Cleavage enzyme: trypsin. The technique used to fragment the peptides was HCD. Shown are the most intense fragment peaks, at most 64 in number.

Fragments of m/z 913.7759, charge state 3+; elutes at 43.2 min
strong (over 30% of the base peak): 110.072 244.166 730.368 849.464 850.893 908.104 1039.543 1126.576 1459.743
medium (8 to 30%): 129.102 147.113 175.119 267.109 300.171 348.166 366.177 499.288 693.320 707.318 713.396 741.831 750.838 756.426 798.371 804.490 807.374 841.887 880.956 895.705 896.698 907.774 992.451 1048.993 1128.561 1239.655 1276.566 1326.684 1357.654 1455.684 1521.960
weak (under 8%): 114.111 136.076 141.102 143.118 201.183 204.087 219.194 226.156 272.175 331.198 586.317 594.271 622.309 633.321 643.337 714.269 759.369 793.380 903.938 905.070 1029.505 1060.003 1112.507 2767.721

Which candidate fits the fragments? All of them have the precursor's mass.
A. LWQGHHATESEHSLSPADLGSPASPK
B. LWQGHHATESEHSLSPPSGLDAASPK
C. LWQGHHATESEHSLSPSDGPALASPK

Option A. Looking at matched b and y ions, we get 21 for A, 15 for B and 15 for C.

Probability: 99%
Ion assignments:
- 110.072: imm H
- 129.102: y1-H2O
- 147.113: y1
- 226.156: y2-H2O
- 244.166: y2
- 267.109: int(EH)
- 272.175: a2
- 300.171: b2
- 331.198: y3
- 499.288: y5
- 586.317: y6
- 622.309: b5
- 643.337: y7
- 707.318: b12(2+)
- 741.831: b13-H2O(2+)
- 750.838: b13(2+)
- 756.426: y8
- 759.369: b6
- 798.371: b14-H2O(2+)
- 807.374: b14(2+)
- 841.887: b15-H2O(2+)
- 850.893: b15(2+)
- 907.774: parent-H2O(3+)
- 908.104: parent-NH3(3+)
- 992.451: b18(2+)
- 1039.543: y11
- 1048.993: b19(2+)
- 1112.507: b21-NH3(2+)
- 1126.576: y12
- 1239.655: y13
- 1276.566: b11
- 1326.684: y14